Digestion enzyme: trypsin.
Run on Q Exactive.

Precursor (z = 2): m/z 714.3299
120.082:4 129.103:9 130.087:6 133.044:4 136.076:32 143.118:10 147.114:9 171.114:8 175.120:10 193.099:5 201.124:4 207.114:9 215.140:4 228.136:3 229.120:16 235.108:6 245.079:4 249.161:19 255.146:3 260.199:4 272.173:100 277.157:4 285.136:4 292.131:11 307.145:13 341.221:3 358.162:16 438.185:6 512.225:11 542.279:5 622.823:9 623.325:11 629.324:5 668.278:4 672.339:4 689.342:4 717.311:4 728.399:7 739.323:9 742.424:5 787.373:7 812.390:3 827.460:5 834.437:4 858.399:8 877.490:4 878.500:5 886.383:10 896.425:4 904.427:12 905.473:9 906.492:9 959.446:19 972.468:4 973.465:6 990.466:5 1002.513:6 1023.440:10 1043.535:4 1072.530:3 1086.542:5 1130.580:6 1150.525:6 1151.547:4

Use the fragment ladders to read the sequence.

In neutral form, the 2+ precursor at m/z 714.3299 has a mass of 1426.645 Da.

y series | from C-terminus | start H2O + H+ (19.018):
y1 147.114: +128.096 = K
y2 307.145: +160.031 = C(+57.02)
y3 438.185: +131.040 = M
y5 668.278: +230.093 = possibly E + T, or M + V (order not shown)
y6 739.323: +71.045 = A
y7 886.383: +147.060 = F
y8 1023.440: +137.057 = H
Gap from the last y ion to MH+: 404.21 = an unassigned stretch

b series, read from the N-terminus, starting from a proton (1.007):
b2 235.108: +234.101 = possibly A + Y, or F + S, or H + P (order not shown)
b3 292.131: +57.023 = G
b5 542.279: +250.148 = possibly H + L/I (order not shown)
b6 689.342: +147.063 = F
b? 990.466: +301.124 = possibly D + W (order not shown)
Last b ion to MH+ minus water: 419.18 = an unassigned stretch

b 292.131 plus y 1023.440 differs from the neutral mass plus two protons by 113.09 = L/I

So far the sequence reads (234.101 Da)GLHFA(230.093 Da)MC(cam)K, with masses in place of the unread parts. L = Leu or Ile.

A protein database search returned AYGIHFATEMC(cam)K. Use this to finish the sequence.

The gap of 234.101 is AY, calculated 234.100.
The gap of 230.093 is TE, calculated 230.090.
Its calculated mass is 1426.637 Da, and the precursor gives 1426.645.

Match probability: 0.99
Marked peaks: 147.11 is y1; 307.15 is y2; 438.19 is y3; 668.28 is y5; 739.32 is y6; 886.38 is y7; 1023.44 is y8; 512.23 is y8^2; 235.11 is b2; 292.13 is b3; 542.28 is b5; 689.34 is b6; 990.47 is b9; 129.10 is y1-H2O; 130.09 is y1-NH3; 972.47 is b9-H2O; 207.11 is a2; 120.08 is imm. F; 133.04 is imm. C(cam); 136.08 is imm. Y